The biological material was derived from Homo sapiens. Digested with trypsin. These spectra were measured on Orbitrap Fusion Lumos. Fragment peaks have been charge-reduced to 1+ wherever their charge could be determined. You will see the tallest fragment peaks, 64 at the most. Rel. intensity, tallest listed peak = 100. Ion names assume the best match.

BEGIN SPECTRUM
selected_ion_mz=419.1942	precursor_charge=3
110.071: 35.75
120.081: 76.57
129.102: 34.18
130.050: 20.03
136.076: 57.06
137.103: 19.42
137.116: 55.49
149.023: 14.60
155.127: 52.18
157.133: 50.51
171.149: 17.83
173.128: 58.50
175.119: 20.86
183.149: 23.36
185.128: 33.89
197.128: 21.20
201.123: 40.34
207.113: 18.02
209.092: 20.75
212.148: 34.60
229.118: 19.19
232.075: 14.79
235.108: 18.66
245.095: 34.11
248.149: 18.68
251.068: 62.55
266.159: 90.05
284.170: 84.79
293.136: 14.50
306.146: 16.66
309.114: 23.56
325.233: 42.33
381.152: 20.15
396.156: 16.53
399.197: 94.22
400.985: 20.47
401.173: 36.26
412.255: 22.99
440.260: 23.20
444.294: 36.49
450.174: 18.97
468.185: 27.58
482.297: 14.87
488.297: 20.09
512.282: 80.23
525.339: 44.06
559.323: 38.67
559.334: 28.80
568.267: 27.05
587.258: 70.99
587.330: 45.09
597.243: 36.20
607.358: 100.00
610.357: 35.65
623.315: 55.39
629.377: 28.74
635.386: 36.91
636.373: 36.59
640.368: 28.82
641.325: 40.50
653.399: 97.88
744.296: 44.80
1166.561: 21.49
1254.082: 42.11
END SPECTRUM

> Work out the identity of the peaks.
155.13: y1 +K(+8) | 284.17: y2 +E | 399.20: y3 +D | 512.28: y4 +L | 641.33: y5 +E | 381.15: b3 +DQH | 468.19: b4 +S | 744.30: b6 +FE | 137.12: y1-18 | 266.16: y2-18 | 623.32: y5-18 | 450.17: b4-18 | 597.24: b5-18 | 110.07: H immonium | 120.08: F immonium

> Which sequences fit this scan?
DQHSFELDEK(+8)
Confidence: 99%

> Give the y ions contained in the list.
y1, y2, y3, y4 and y5.

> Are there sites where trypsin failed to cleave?
There are none.